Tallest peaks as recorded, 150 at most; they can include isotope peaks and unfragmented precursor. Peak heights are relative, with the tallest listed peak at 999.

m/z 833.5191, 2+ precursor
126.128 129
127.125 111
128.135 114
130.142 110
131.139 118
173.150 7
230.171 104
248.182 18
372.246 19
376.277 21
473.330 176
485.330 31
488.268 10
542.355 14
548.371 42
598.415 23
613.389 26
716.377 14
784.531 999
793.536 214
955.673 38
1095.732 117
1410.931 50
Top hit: (+229.16)-AALLK(+229.16)AS(+79.97)PK(+229.16)
ID confidence: 99%
Lower-ranked matches: n/a
Modified residues: a TMT 6/10/11-plex tag on the N-terminus, a TMT 6/10/11-plex tag on K5, phosphorylation on S7 and a TMT 6/10/11-plex tag on K9 | Explained intensity: 87% | Protein: Large ribosomal subunit protein eL14 (RPL14, P50914) | Neutral mass: 1665.024 Da | Order not shown by the fragments: A1-A2, A6-S7
Fragment matches:
y(1)	376.277
y(2)	473.330
b(2)	372.246
b(3)	485.330
b(4)	598.415
b(5)	955.673
y(3)-H3PO4	542.355
y(4)-H3PO4	613.389
b(7)-H3PO4	1095.732
b(7)-H3PO4(2+)	548.371
precursor-H3PO4(2+)	784.531
cleaved tag	230.171
tag reporter	126.128
tag reporter	127.125
tag reporter	128.135
tag reporter	130.142
tag reporter	131.139

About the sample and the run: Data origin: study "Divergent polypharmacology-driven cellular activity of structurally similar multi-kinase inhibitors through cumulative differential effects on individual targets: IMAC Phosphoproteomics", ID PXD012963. Derived from Homo sapiens. H1155 cells treated 3 h with 1 µM drug or DMSO; TMT 6-plex labelling, basic pH reversed-phase fractionation into 12 fractions, IMAC phosphopeptide enrichment; nano C18 LC, 120 min gradient, Q Exactive Plus data-dependent MS/MS. Digested with trypsin.